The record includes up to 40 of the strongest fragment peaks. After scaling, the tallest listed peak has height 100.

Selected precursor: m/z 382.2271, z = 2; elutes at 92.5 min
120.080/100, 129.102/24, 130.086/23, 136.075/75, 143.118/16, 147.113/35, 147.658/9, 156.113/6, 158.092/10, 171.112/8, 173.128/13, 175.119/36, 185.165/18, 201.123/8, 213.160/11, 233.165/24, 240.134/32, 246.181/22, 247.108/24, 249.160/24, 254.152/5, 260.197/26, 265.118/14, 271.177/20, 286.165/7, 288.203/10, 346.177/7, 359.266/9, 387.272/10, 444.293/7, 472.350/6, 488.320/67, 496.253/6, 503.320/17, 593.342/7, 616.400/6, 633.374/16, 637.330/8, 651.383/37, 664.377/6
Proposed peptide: VAALFSR (fairly high)
Mods: none; Bonds covered: 3 of 6; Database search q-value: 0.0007; Neutral mass: 762.440 Da
Marked peaks: [(120.080, "immonium F"), (143.118, "a2"), (158.092, "y1-NH3"), (171.112, "b2"), (175.119, "y1"), (593.342, "y5"), (664.377, "y6")]

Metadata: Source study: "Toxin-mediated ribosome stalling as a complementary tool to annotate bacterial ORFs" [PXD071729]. The sample was sourced from Mycobacterium tuberculosis H37Rv. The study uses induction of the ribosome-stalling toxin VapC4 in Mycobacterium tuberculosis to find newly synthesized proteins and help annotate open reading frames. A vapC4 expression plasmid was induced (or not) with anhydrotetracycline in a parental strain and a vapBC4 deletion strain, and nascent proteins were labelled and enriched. Proteins were proteolysed with trypsin. What were the spectra measured on? Orbitrap Eclipse.